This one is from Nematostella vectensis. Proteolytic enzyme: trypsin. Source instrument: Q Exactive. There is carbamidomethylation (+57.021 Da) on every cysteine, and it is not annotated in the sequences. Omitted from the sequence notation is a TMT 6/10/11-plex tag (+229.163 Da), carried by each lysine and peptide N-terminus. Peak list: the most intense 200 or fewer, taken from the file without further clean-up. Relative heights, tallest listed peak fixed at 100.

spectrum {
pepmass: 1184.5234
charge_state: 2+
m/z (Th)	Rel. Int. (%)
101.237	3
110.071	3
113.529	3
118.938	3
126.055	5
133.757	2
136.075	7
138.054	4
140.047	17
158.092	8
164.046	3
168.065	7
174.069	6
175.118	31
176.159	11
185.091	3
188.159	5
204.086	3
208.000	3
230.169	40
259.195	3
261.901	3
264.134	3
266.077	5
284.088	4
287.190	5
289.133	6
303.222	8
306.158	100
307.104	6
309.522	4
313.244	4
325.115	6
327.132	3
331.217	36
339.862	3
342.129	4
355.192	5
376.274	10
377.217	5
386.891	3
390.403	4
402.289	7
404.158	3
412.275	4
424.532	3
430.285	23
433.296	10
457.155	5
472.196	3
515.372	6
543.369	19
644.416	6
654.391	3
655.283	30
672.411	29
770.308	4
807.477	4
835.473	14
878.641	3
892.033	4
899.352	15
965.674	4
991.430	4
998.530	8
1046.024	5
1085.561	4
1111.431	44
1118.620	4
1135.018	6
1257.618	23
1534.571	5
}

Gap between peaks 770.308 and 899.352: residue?
The residue matching the gap of 129.044 is glutamate (E), residue mass 129.043.

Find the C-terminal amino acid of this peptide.
R, that is, arginine.

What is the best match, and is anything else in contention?
TVLEYYSGDPDEDAYDMR
P(correct): 0.99

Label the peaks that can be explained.
y(2) = 306.158 | y(9) = 1111.431 | intact tag = 230.169 | b(1) = 331.217 | y(1) = 175.118 | y(5) = 655.283 | b(4) = 672.411 | b(2) = 430.285 | b(9) = 1257.618 | b(3) = 543.369 | y(7) = 899.352 | b(5) = 835.473 | b(6) = 998.530 | y(1)-NH3 = 158.092 | a(1) = 303.222 | Y immonium = 136.075 | a(2) = 402.289 | a(3) = 515.372 | y(2)-NH3 = 289.133 | a(4) = 644.416 | int DPDE = 457.155 | int PDE = 342.129 | a(5) = 807.477 | b(2)-H2O = 412.275 | b(7) = 1085.561 | y(6) = 770.308 | int YY = 327.132 | y(3)-NH3 = 404.158